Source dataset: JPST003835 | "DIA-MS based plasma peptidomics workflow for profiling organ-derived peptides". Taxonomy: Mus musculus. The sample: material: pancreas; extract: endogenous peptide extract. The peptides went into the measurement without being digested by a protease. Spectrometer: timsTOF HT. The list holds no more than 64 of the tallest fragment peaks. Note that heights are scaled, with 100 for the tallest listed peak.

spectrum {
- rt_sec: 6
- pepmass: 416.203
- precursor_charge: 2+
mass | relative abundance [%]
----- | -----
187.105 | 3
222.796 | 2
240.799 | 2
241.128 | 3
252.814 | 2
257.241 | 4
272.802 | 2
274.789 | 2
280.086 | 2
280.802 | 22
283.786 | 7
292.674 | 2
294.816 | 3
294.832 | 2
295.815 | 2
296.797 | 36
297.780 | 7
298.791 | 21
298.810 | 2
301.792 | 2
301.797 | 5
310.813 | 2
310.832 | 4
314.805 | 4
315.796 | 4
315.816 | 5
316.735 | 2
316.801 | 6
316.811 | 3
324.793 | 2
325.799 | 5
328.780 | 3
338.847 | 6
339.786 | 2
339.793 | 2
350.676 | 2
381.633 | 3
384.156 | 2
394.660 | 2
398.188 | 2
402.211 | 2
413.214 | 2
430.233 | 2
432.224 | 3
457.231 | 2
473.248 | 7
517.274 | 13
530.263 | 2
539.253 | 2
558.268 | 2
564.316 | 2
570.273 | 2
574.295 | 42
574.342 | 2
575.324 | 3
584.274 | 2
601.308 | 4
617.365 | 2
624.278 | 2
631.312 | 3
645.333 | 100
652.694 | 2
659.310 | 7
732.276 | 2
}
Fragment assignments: 384.16 b5-H2O | 402.21 internal GSRT | 413.21 y4-NH3 | 517.27 y5 | 558.27 b6 | 574.30 y6 | 631.31 a7 | 645.33 y7 | 659.31 b7
Peptide: GEAGSRTPG - almost certain, 99%
Mods: none
Monoisotopic mass: 830.3882 Da
Bonds covered: 5 of 8
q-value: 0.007
Source protein: Inactive pancreatic lipase-related protein 1 (Pnliprp1, Q5BKQ4)
Position in protein: 178-186
Observed mass: 830.391 Da
Order not shown by the fragments: G1-E2, S5-R6, P8-G9